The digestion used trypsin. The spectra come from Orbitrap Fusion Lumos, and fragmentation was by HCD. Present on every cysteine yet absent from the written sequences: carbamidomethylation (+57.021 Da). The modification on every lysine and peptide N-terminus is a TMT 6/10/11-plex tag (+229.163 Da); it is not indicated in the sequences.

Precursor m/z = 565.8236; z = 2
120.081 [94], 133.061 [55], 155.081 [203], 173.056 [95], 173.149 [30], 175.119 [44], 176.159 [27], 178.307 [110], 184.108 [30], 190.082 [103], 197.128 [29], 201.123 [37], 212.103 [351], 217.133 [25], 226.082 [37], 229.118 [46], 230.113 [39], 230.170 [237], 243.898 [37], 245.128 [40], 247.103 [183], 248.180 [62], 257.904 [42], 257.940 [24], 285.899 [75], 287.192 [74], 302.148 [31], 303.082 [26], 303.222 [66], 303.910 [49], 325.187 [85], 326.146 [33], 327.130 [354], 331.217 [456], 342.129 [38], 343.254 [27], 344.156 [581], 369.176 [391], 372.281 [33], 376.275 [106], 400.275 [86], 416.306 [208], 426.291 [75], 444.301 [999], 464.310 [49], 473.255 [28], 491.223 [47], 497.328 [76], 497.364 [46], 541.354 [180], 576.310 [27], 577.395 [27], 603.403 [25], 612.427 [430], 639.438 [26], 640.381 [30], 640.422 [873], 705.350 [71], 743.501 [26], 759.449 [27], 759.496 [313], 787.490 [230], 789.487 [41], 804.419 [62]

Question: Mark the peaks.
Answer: 133.061 (y1), 190.082 (y2), 247.103 (y3), 344.156 (y4), 491.223 (y5), 331.217 (b1), 444.301 (b2), 541.354 (b3), 640.422 (b4), 787.490 (b5), 173.056 (y2-NH3), 326.146 (y4-H2O), 327.130 (y4-NH3), 426.291 (b2-H2O), 303.222 (a1), 416.306 (a2), 612.427 (a4), 759.496 (a5), 155.081 (int PG), 197.128 (int PV), 212.103 (int PGG), 217.133 (int FP-CO), 245.128 (int FP), 302.148 (int FPG), 120.081 (imm. F), 230.170 (whole tag)

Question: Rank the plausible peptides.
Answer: {"TLPVFPGGN": "confident"}

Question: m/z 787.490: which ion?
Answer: m/z 787.490 represents b5, namely the first 5 residues (TLPVF), charge 1+.

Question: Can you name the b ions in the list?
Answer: b1, b2, b3, b4 and b5.